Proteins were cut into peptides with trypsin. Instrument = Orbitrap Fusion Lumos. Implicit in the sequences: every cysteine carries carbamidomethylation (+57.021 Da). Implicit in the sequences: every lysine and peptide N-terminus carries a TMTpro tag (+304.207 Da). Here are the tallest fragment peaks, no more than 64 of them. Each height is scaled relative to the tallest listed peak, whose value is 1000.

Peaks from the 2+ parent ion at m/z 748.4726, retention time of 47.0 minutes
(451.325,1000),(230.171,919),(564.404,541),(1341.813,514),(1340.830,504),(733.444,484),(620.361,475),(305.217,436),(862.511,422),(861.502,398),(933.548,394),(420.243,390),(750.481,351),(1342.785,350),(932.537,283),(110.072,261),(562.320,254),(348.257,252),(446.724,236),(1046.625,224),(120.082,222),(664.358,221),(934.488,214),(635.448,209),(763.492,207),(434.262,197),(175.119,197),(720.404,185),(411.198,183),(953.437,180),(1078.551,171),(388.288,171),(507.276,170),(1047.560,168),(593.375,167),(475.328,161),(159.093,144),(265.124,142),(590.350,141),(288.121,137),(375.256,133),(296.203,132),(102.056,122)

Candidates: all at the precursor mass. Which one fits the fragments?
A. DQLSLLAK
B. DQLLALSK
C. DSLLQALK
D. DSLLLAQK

Answer: C

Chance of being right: 99%
Fragment assignments:
451.325 → y1
564.404 → y2
635.448 → y3
763.492 → y4
420.243 → b1
507.276 → b2
620.361 → b3
733.444 → b4
861.502 → b5
932.537 → b6
305.217 → whole tag
862.511 → b5 iso1